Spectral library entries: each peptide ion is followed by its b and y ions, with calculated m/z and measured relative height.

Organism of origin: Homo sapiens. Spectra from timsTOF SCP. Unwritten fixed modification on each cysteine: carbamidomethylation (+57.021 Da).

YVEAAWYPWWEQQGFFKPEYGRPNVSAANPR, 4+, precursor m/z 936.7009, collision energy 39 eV
BEGIN PEAKS
1132.072 : 485 y20^2
1068.043 : 631 y19^2
1004.013 : 223 y18^2
925.485 : 194 y9
883.398 : 485 b7
828.434 : 495 y15^2
828.432 : 350 y8
764.387 : 787 y14^2
720.335 : 398 b6
715.860 : 388 y13^2
651.339 : 650 y12^2
534.256 : 1000 b5
528.289 : 495 y5
463.246 : 592 y9^2
463.219 : 738 b4
392.182 : 738 b3
272.172 : 515 y2
263.139 : 932 b2
END PEAKS

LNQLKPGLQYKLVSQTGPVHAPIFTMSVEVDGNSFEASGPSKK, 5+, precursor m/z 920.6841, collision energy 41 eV
BEGIN PEAKS
1101.623 : 461 b20^2
1037.526 : 275 y10
950.494 : 363 y9
803.426 : 209 y8
748.453 : 1000 b13^2
604.799 : 549 y12^2
603.346 : 561 y6
519.267 : 692 y10^2
516.314 : 648 y5
469.277 : 615 b4
459.293 : 583 y4
356.193 : 857 b3
END PEAKS

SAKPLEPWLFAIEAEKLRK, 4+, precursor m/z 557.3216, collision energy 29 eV
BEGIN PEAKS
1022.567 : 423 b9
909.483 : 73 b8
873.515 : 489 y7
800.964 : 372 y13^2
752.438 : 759 y12^2
744.473 : 474 y6
673.436 : 161 y5
659.398 : 1000 y11^2
626.351 : 599 b6
602.856 : 423 y10^2
544.393 : 380 y4
529.322 : 547 y9^2
493.803 : 474 y8^2
416.298 : 380 y3
362.205 : 525 b7^2
END PEAKS

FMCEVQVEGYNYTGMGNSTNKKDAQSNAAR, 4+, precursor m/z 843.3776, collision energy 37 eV
BEGIN PEAKS
1007.474 : 857 y19^2
925.942 : 757 y18^2
894.385 : 286 b7
875.418 : 929 y17^2
832.391 : 814 y8
795.316 : 271 b6
781.388 : 371 y15^2
717.364 : 1000 y7
568.189 : 886 b4
279.116 : 586 b2
END PEAKS

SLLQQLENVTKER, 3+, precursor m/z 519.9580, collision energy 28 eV
BEGIN PEAKS
988.542 : 103 y8
875.458 : 318 y7
746.416 : 103 y6
679.375 : 580 y11^2
632.373 : 729 y5
622.833 : 1000 y10^2
570.325 : 168 b5
558.804 : 570 y9^2
533.304 : 336 y4
494.775 : 701 y8^2
432.257 : 439 y3
373.711 : 972 y6^2
314.207 : 477 b3
304.162 : 794 y2
END PEAKS

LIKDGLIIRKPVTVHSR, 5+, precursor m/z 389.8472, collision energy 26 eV
BEGIN PEAKS
923.542 : 50 y8
795.976 : 228 y14^2
795.447 : 300 y7
738.462 : 456 y13^2
709.951 : 300 y12^2
698.394 : 144 y6
653.409 : 750 y11^2
599.326 : 117 y5
596.867 : 1000 y10^2
540.325 : 350 y9^2
527.319 : 200 b5
498.278 : 222 y4
462.275 : 306 y8^2
399.210 : 605 y3
398.227 : 261 y7^2
262.151 : 289 y2
227.175 : 283 b2
END PEAKS

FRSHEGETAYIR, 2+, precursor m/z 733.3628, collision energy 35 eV
BEGIN PEAKS
1015.459 : 141 b9
843.374 : 531 b7
809.415 : 906 y7
752.394 : 1000 y6
657.310 : 375 b5
623.351 : 734 y5
522.303 : 828 y4
391.209 : 703 b3
304.177 : 844 b2
288.203 : 188 y2
END PEAKS

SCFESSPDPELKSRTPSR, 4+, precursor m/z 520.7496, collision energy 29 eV
BEGIN PEAKS
843.426 : 313 y15^2
778.905 : 476 y14^2
735.389 : 435 y13^2
691.873 : 388 y12^2
643.347 : 728 y11^2
611.213 : 265 b5
585.833 : 871 y10^2
537.307 : 619 y9^2
524.181 : 279 b4
472.785 : 374 y8^2
460.251 : 422 y4
416.243 : 1000 y7^2
395.138 : 272 b3
359.204 : 245 y3
248.070 : 497 b2
END PEAKS

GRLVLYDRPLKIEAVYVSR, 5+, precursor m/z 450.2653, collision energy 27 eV
BEGIN PEAKS
823.431 : 336 y7
817.457 : 307 b7
777.462 : 557 b13^2
773.441 : 322 y13^2
712.940 : 150 b12^2
694.388 : 300 y6
656.398 : 479 b11^2
623.351 : 314 y5
592.351 : 486 b10^2
539.366 : 329 b5
524.283 : 636 y4
487.283 : 357 b8^2
426.282 : 414 b4
361.219 : 1000 y3
327.214 : 286 b3
262.151 : 886 y2
214.130 : 414 b2
END PEAKS

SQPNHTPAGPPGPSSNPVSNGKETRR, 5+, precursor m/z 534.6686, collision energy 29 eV
BEGIN PEAKS
1046.570 : 351 y9
947.502 : 297 y8
890.458 : 277 y17^2
890.411 : 155 b9
841.932 : 331 y16^2
833.390 : 351 b8
793.406 : 709 y15^2
764.895 : 480 y14^2
716.369 : 554 y13^2
706.831 : 263 b15^2
672.853 : 412 y12^2
665.300 : 135 b6
572.315 : 1000 y10^2
571.273 : 709 b12^2
564.253 : 311 b5
523.789 : 209 y9^2
494.236 : 372 b10^2
474.254 : 453 y8^2
427.194 : 412 b4
END PEAKS

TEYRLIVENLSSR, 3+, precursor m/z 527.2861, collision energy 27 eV
BEGIN PEAKS
1118.584 : 71 b9
1030.589 : 161 y9
1004.541 : 90 b8
917.505 : 74 y8
875.499 : 95 b7
804.421 : 229 y7
776.430 : 515 b6
739.902 : 119 y12^2
705.353 : 372 y6
675.380 : 364 y11^2
663.346 : 583 b5
593.849 : 158 y10^2
576.310 : 1000 y5
550.262 : 129 b4
502.774 : 127 b8^2
462.267 : 237 y4
438.253 : 106 b7^2
394.161 : 145 b3
388.719 : 351 b6^2
349.183 : 710 y3
332.177 : 153 b5^2
288.659 : 201 y5^2
275.635 : 187 b4^2
262.151 : 187 y2
231.098 : 264 b2
END PEAKS

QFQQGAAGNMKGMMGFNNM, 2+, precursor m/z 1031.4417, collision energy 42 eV
BEGIN PEAKS
1331.536 : 619 y12
902.411 : 500 b9
901.336 : 357 y8
731.347 : 250 b7
713.275 : 286 y6
660.310 : 464 b6
589.273 : 583 b5
582.234 : 322 y5
404.193 : 976 b3
378.144 : 655 y3
276.134 : 1000 b2
END PEAKS